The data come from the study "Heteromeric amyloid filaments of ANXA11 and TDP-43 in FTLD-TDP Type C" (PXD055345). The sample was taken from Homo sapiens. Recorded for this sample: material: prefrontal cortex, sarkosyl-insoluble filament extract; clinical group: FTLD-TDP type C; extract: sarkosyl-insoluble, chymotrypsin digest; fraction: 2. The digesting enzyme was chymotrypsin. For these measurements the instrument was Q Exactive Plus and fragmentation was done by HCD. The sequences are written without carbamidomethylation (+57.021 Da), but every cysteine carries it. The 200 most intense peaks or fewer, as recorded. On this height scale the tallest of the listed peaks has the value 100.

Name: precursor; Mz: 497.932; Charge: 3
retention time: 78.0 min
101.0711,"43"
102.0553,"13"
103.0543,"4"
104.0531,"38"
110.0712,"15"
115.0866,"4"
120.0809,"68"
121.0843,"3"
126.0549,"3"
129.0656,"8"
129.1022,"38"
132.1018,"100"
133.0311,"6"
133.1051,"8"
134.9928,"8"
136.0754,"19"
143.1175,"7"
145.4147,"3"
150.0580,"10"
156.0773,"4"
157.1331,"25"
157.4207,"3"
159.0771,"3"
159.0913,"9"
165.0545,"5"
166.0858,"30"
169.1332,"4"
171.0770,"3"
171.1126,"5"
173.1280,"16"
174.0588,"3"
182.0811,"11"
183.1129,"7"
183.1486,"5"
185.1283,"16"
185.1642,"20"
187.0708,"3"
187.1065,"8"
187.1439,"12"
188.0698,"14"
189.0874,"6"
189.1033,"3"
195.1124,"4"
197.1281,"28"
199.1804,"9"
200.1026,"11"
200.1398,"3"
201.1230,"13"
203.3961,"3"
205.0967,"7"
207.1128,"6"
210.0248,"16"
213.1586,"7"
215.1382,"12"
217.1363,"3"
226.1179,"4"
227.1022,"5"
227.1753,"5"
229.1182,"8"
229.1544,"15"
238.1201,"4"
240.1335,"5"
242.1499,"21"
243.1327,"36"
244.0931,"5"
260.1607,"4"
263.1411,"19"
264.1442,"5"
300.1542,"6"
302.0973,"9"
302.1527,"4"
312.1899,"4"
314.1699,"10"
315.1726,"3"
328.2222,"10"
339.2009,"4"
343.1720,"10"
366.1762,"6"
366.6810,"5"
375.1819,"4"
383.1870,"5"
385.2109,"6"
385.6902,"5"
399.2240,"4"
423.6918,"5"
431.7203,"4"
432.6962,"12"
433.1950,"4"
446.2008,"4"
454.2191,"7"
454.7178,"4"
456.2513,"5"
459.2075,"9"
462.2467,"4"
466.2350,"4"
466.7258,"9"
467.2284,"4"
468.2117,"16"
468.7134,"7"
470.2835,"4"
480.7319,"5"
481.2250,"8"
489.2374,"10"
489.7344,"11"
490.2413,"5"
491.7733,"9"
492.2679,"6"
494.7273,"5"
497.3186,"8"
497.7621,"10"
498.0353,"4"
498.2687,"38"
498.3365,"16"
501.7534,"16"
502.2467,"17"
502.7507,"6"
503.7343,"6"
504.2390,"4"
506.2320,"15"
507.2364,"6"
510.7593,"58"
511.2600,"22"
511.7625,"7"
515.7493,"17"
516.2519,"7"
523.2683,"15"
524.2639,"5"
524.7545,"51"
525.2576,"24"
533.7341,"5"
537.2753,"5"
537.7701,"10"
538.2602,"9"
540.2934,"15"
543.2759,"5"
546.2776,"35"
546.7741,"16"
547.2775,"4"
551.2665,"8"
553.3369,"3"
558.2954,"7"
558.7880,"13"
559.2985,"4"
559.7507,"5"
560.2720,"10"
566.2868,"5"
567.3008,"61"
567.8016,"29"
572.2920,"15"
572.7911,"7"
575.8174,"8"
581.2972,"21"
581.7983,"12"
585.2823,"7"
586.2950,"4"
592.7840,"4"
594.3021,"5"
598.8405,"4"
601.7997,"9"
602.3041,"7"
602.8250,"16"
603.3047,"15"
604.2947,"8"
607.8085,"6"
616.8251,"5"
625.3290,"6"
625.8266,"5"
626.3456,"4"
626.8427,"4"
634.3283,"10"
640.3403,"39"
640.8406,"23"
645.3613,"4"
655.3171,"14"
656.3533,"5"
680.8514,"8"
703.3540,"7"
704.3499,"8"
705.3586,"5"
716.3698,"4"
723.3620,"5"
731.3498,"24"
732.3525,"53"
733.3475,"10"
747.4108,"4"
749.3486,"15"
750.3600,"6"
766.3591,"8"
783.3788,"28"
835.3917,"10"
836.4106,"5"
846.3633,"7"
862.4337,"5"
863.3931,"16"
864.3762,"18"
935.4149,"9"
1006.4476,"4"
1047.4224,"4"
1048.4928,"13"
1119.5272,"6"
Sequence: RGEYKDN[Deamidated]ALLAQL (confidence 0.99)
Calculated mass: 1490.7729 Da
Matched intensity: 28%
Backbone bonds with an ion: 10 of 12
From protein: Syntaxin-binding protein 1 (STXBP1, P61764)
Protein positions: 192-204
Organism: Homo sapiens
Residues whose order the peaks leave open: R1-E3
Fragment ions:
132.1018 → y1
524.7545 → b9(2+)
101.0711 → imm(Q)
243.1327 → y2-17
525.2576 → b9(2+)+i
731.3498 → b6-18
242.1499 → y2-18
581.2972 → b10(2+)
136.0754 → imm(Y)
864.3762 → b7
515.7493 → b9-18(2+)
468.2117 → b8(2+)
749.3486 → b6
506.2320 → b4
572.2920 → b10-18(2+)
102.0553 → imm(E)
1048.4928 → b9
432.6962 → b7(2+)
581.7983 → b10(2+)+i
314.1699 → y3-17
343.1720 → b3
634.3283 → b5
459.2075 → b8-18(2+)
935.4149 → b8
302.0973 → int(DN[Deamidated]A)
133.1051 → y1+i
680.8514 → b12(2+)
846.3633 → b7-18
516.2519 → b9-18(2+)+i
468.7134 → b8(2+)+i
572.7911 → b10-18(2+)+i
300.1542 → int(N[Deamidated]AL)
607.8085 → b11-18(2+)
507.2364 → b4+i
366.1762 → b6-18(2+)
616.8251 → b11(2+)
423.6918 → b7-18(2+)
366.6810 → b6-18(2+)+i
433.1950 → b7(2+)+i
375.1819 → b6(2+)
260.1607 → y2
315.1726 → y3-17+i